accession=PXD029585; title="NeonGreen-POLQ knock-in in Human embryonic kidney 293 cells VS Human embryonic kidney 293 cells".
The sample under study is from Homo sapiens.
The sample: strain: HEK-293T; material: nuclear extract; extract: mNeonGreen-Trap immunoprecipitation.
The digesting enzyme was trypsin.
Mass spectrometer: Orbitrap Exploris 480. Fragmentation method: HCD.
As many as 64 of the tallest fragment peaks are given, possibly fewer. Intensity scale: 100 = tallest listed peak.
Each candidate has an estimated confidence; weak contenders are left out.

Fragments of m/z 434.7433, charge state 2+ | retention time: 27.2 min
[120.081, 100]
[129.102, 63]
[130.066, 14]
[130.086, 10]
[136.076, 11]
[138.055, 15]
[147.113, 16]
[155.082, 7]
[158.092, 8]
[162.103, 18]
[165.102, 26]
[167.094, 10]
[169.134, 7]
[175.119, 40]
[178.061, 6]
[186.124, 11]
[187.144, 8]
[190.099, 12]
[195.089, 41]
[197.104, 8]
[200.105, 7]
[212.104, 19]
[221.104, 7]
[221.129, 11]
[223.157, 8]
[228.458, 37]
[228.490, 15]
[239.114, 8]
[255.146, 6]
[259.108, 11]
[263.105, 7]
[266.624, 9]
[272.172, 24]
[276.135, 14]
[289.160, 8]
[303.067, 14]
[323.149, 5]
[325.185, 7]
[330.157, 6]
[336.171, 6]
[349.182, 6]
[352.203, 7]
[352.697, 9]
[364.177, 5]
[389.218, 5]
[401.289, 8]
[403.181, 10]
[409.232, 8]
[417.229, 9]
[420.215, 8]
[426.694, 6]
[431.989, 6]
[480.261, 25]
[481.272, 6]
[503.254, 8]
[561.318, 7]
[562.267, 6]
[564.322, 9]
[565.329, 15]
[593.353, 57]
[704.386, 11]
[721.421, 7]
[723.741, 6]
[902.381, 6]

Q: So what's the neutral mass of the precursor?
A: It is 867.472 Da, since (m/z − 1.00728) × 2 gives that value.

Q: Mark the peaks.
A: {"175.119": "y1 +R", "272.172": "y2 +P", "409.232": "y3 +H", "480.261": "y4 +A", "593.353": "y5 +L", "721.421": "y6 +Q", "276.135": "b2 +FQ", "389.218": "b3 +L", "158.092": "y1-NH3", "255.146": "y2-NH3", "704.386": "y6-NH3", "352.697": "y6-NH3++", "259.108": "b2-NH3", "120.081": "immonium F"}

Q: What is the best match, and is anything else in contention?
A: FQLAHPR (99%)

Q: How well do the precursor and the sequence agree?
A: Calculated m/z 434.7430 implies an error of +0.6 ppm.

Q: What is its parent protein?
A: Proline-rich protein 11 (PRR11, Q96HE9), residues 337 to 343.

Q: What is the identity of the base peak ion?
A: Peak m/z 120.081 -> immonium F: the immonium ion of phenylalanine.